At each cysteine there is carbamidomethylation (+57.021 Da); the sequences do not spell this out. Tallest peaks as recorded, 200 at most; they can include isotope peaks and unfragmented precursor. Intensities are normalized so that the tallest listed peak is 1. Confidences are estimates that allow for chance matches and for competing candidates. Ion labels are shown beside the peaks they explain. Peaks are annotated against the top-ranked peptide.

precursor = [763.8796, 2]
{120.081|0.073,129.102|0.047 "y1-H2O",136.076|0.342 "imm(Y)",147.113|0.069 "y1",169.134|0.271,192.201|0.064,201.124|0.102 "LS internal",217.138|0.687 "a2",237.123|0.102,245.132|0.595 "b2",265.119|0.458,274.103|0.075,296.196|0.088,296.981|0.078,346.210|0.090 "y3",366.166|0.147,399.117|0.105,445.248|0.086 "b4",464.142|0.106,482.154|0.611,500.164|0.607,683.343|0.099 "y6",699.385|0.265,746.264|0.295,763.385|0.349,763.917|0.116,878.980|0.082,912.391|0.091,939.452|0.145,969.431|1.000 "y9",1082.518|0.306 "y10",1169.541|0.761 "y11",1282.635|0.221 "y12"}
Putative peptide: LMLSLGNDSSYAQK (almost certain)
Chemical formula: C65H107N17O23S
Calculated mass: 1525.7446 Da
Matched intensity: 52%
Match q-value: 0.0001
Measured neutral mass: 1525.745 Da
Order not fixed by the main ion series: L1-M2, G6-D8, S9-Y11, A12-Q13

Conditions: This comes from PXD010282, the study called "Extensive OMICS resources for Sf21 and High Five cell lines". The study covers Spodoptera frugiperda and Trichoplusia ni. Sample details: strain: High Five; material: cells; extract: tryptic peptides, high pH reversed-phase prefractionated; method: MaxQuant Andromeda peak list, HCD FTMS. Protein cleavage by trypsin. The software merged each recognised isotope cluster into one peak at charge 1.